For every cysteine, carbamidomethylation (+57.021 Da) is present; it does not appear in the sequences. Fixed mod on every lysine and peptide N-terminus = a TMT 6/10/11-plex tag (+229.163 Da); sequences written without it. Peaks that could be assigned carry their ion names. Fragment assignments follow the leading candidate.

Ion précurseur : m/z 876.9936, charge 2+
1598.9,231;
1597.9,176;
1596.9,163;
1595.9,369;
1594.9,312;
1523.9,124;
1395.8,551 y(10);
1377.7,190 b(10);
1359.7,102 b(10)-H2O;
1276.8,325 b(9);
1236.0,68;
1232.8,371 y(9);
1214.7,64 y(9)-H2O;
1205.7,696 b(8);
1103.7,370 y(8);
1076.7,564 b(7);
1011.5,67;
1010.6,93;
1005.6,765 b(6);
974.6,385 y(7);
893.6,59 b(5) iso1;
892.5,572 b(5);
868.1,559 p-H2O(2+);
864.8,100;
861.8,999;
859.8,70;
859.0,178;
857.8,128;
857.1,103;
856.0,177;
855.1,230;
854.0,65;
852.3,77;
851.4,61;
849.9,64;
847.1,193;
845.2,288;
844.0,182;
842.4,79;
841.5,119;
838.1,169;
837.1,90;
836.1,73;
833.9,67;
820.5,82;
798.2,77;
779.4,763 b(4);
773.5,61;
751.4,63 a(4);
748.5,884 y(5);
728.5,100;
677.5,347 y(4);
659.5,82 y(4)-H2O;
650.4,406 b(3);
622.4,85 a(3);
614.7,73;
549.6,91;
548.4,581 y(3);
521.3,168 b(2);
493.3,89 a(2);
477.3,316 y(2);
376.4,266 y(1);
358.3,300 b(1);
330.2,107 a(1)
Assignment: QYEELLAEATK
Probability correct: 99%
Modified residues: only the fixed ones | Precursor mass error: +0.9 ppm | Share of listed intensity explained: 64% | Bonds covered: 10 of 10 | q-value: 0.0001 | Protein: Histone-lysine N-methyltransferase NSD3 (NSD3, Q9BZ95) | Position in protein: 335-345 | Observed mass: 1751.973 Da | Order not fixed by the main ion series: none

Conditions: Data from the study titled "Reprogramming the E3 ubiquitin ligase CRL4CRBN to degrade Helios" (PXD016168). This sample is of Homo sapiens origin. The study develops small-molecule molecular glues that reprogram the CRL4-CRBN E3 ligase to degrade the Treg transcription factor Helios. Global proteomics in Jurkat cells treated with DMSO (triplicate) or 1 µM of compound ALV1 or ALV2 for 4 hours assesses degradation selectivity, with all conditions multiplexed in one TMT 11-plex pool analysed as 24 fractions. The sample: run type: fraction series; strain: Jurkat; material: cells; health: T-cell acute lymphoblastic leukemia cell line; time: 4 hours; tmt channels: vehicle (DMSO) x3, ALV1 1 µM, ALV2 1 µM; fraction: 21. Enzyme: trypsin. Spectra from Orbitrap Fusion Lumos, fragmentation method CID. Fragments were measured at unit resolution, so match them within 0.5 m/z.